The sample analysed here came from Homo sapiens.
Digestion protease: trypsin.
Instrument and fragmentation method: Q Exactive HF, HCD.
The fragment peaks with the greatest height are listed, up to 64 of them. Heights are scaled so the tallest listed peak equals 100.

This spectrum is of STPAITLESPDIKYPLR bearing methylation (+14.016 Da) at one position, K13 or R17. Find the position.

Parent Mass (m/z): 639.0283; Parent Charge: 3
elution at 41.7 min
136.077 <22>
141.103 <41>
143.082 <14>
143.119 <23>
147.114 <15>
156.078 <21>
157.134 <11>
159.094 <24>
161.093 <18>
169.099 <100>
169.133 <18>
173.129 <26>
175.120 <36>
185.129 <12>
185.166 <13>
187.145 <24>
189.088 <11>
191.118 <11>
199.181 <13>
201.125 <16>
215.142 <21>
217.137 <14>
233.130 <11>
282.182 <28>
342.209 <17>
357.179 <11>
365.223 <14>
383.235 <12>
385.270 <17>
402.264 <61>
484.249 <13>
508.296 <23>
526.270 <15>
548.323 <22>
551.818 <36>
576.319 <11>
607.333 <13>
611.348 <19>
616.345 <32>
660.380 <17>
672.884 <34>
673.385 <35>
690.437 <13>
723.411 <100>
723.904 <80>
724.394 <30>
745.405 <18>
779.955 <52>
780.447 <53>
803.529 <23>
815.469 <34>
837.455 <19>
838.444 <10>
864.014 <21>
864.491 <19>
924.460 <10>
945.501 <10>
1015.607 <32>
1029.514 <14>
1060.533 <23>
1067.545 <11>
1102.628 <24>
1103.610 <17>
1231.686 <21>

Putting the modification on K13 matches y1 at 175.120 and y4 at 548.323; putting it on R17 does not. So it is K13: STPAITLESPDIK(me)YPLR.

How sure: fairly confident
Assigned peaks: y12(2+) at 723.411; y6(2+) at 402.264; y13(2+) at 779.955; y9(2+) at 551.818; y1 at 175.120; y11(2+) iso1 at 673.385; y11(2+) at 672.884; y14(2+) at 815.469; y8 at 1015.607; y10(2+) at 616.345; int. PAI at 282.182; y9 at 1102.628; y6 at 803.529; y8(2+) at 508.296; y4 at 548.323; imm. Y at 136.077; y10 at 1231.686; y15(2+) at 864.014; a2 at 161.093; y5 at 690.437; y10-H2O(2+) at 607.333; int. TPAI at 383.235; b2 at 189.088; b4 at 357.179